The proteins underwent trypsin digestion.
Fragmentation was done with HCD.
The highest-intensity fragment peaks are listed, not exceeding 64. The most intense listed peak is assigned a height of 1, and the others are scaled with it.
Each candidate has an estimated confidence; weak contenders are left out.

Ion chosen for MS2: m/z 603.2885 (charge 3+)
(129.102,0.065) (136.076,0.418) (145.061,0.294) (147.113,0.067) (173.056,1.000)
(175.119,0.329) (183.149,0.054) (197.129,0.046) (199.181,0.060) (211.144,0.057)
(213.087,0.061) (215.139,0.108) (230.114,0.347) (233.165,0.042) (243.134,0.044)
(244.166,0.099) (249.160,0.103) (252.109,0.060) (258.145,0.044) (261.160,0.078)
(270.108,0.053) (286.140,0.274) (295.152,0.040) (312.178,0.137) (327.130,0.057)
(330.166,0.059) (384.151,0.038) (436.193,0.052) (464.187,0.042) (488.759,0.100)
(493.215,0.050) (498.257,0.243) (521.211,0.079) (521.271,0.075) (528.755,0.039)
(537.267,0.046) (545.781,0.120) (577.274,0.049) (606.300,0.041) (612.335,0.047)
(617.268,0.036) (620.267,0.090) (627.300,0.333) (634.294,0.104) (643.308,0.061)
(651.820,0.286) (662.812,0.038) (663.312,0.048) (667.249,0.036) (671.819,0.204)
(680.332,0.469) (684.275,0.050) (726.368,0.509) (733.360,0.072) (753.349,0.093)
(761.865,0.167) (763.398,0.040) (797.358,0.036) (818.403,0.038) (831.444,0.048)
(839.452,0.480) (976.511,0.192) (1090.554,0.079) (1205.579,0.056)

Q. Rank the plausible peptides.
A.
- [Carbamyl]-ELYGPDNHLVEWHR [very high, 99%]

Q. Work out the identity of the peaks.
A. 136.076 imm. Y | 145.061 a1 | 173.056 b1 | 175.119 y1 | 213.087 internal PD | 252.109 internal NH | 258.145 a2 | 270.108 internal GPD | 286.140 b2 | 295.152 y2-NH3 | 312.178 y2 | 327.130 internal PDN | 384.151 internal GPDN | 464.187 internal PDNH | 488.759 y7 2+ | 498.257 y3 | 537.267 y8-NH3 2+ | 545.781 y8 2+ | 577.274 internal PDNHL | 627.300 y4 | 643.308 y10-NH3 2+ | 651.820 y10 2+ | 671.819 y11-NH3 2+ | 680.332 y11 2+ | 726.368 y5 | 753.349 y12-NH3 2+ | 761.865 y12 2+ | 818.403 y13 2+ | 839.452 y6 | 976.511 y7 | 1090.554 y8 | 1205.579 y9

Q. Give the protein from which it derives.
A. SWI/SNF-related matrix-associated actin-dependent regulator of chromatin subfamily D member 2 (SMARCD2, Q92925), residues 263 to 276.

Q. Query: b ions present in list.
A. b1 and b2.

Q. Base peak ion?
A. Ion: b1. m/z: 173.056. Corresponds to the first residue (E), charge 1+.